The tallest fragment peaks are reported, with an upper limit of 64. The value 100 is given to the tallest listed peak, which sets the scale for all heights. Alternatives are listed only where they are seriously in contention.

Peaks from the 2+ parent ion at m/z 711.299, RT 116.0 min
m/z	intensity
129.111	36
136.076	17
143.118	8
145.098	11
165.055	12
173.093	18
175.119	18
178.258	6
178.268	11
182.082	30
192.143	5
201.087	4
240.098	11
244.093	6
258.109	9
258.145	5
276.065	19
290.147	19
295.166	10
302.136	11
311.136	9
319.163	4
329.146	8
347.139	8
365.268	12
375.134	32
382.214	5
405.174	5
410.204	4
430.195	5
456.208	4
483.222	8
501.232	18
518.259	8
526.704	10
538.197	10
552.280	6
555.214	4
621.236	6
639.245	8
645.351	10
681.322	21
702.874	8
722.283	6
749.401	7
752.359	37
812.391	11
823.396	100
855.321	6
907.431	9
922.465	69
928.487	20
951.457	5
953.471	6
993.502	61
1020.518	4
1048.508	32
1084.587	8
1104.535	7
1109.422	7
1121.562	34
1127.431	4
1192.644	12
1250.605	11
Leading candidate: C(cam)DVYTTDQSGLY
ID confidence: confident
Modified residues: carbamidomethylation on C1
Formula: C60H88N14O24S
Calculated mass: 1420.5817 Da
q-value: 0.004
Source protein: General L-amino acid ABC transporter, substrate-binding protein (aapJ, Q2K902)
Species: Rhizobium etli
Neutral mass: 1420.583 Da
Specificity: one end was not made by the enzyme
Peak identities:
129.111	36	n/a
136.076	17	immonium Y
143.118	8	n/a
145.098	11	n/a
165.055	12	n/a
173.093	18	n/a
175.119	18	n/a
178.258	6	n/a
178.268	11	n/a
182.082	30	y1
192.143	5	n/a
201.087	4	n/a
240.098	11	n/a
244.093	6	n/a
258.109	9	n/a
258.145	5	n/a
276.065	19	b2
290.147	19	n/a
295.166	10	y2
302.136	11	n/a
311.136	9	n/a
319.163	4	n/a
329.146	8	n/a
347.139	8	a3
365.268	12	n/a
375.134	32	b3
382.214	5	n/a
405.174	5	n/a
410.204	4	n/a
430.195	5	n/a
456.208	4	n/a
483.222	8	n/a
501.232	18	n/a
518.259	8	n/a
526.704	10	n/a
538.197	10	b4
552.280	6	n/a
555.214	4	n/a
621.236	6	b5-H2O
639.245	8	b5
645.351	10	n/a
681.322	21	n/a
702.874	8	n/a
722.283	6	b6-H2O
749.401	7	n/a
752.359	37	n/a
812.391	11	n/a
823.396	100	n/a
855.321	6	b7
907.431	9	n/a
922.465	69	n/a
928.487	20	n/a
951.457	5	n/a
953.471	6	n/a
993.502	61	n/a
1020.518	4	n/a
1048.508	32	n/a
1084.587	8	n/a
1104.535	7	n/a
1109.422	7	b10-H2O
1121.562	34	n/a
1127.431	4	b10
1192.644	12	n/a
1250.605	11	n/a

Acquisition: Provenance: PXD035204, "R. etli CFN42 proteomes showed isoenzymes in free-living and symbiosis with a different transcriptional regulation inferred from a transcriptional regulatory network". The sample under study is from Rhizobium etli CFN 42. Conditions of this sample: strain: CFN42; material: free-living cells; setting: free-living culture; time: 6 h growth; medium: minimal medium with ammonium chloride and succinate. The digesting enzyme was trypsin. Tandem mass spectra were obtained on LTQ by means of HCD fragmentation.